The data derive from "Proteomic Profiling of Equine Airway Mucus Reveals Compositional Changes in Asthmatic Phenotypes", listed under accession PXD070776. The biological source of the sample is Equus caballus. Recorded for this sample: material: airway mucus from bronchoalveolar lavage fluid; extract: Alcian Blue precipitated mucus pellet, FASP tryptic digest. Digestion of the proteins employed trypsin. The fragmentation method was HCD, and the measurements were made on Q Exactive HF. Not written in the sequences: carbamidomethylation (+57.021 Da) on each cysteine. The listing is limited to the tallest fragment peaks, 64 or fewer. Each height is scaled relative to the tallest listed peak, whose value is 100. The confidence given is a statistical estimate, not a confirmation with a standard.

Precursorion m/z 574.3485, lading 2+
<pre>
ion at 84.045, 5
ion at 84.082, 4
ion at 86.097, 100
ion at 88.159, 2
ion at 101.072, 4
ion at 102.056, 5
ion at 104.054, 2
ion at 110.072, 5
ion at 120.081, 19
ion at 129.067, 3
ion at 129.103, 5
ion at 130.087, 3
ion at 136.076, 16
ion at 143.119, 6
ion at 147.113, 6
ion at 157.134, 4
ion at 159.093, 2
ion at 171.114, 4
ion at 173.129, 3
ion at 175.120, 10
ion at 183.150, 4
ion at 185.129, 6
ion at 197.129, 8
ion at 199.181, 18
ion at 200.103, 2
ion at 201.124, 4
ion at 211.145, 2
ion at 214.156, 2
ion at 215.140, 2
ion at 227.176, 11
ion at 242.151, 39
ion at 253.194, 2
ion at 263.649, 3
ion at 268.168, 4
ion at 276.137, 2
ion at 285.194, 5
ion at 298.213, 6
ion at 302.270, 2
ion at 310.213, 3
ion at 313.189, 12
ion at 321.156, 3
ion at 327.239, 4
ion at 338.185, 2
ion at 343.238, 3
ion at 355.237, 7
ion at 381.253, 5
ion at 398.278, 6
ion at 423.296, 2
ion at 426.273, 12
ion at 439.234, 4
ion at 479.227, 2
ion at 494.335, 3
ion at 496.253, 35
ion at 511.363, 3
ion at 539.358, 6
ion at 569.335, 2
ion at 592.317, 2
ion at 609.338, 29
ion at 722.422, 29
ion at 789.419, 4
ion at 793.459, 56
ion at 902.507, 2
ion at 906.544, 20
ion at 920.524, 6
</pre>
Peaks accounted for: 175.120 = y1, 338.185 = y2, 439.234 = y3, 496.253 = y4, 609.338 = y5, 722.422 = y6, 793.459 = y7, 906.544 = y8, 129.067 = b2, 242.151 = b3, 355.237 = b4, 426.273 = b5, 539.358 = b6, 321.156 = y2-NH3, 479.227 = y4-NH3, 592.317 = y5-NH3, 101.072 = a2, 214.156 = a3, 327.239 = a4, 398.278 = a5, 511.363 = a6, 143.119 = internal LG-CO, 157.134 = internal AL-CO, 171.114 = internal LG, 185.129 = internal AL, 199.181 = internal LL-CO, 227.176 = internal LL, 298.213 = internal ALL, 86.097 = L/I immonium, 136.076 = Y immonium
Best candidate: GALLALLGTYR [0.99]
PTMs: none
Chemical formula: C53H90N14O14
Calculated mass: 1146.6761 Da
Precursor error: +5.5 ppm
Intensity explained: 75%
Order taken from the database: G1-A2